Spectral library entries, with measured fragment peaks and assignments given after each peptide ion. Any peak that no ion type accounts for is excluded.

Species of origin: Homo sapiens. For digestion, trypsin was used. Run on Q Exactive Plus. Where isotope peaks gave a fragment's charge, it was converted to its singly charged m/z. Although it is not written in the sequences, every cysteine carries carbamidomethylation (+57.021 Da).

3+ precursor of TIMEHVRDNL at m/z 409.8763
187.144 100 = a(2),
86.097 80 = Imm-L/I,
753.402 80 = y(6),
616.342 32 = y(5),
110.072 31 = Imm-H,
1013.485 21 = y(8),
104.053 20 = Imm-M,
882.439 20 = y(7),
517.273 14 = y(4),
398.149 8 = int(MEH),
996.458 8 = y(8)-NH3,
215.139 6 = b(2),
497.216 6 = int(MEHV)
How sure: 99%